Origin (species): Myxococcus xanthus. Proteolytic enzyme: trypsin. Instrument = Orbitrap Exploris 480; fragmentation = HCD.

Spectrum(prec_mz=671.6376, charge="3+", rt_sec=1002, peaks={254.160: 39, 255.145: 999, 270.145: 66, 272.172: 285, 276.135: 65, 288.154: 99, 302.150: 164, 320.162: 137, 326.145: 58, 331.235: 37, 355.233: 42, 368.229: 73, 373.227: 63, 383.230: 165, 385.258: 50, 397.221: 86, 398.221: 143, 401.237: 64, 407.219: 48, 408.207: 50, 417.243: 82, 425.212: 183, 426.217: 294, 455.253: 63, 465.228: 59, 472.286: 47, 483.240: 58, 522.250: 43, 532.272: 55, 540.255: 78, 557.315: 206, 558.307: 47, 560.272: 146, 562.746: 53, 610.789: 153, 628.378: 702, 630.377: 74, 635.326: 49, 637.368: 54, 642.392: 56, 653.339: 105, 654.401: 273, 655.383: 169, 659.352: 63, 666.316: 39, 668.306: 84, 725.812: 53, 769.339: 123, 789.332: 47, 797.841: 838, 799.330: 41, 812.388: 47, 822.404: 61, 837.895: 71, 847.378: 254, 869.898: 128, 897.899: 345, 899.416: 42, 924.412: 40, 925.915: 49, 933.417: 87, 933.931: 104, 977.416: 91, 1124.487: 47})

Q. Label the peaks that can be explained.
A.
mz,ion
302.150,b3-H2O+
320.162,b3+
417.243,y3+
532.272,y4+
610.789,y10++
668.306,y11++
725.812,y12++
769.339,y13++
789.332,y14-NH3++
797.841,y14++
847.378,y15++
897.899,y16++
924.412,y17-H2O++
933.417,y17++

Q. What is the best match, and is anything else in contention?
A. FATVGSDDQGMRTDDLER [99%]

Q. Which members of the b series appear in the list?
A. b3.

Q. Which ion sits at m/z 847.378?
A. At m/z 847.378 the ion is y15++, which denotes the last 15 residues (VGSDDQGMRTDDLER), charge 2+.

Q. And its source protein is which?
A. Aminotransferase (BHS09_00990, A0AAE6FUU5), residues 152 to 169 (other genes whose proteins hold it: 2).

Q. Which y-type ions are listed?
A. y3, y4, y10, y11, y12, y13, y14, y15, y16 and y17.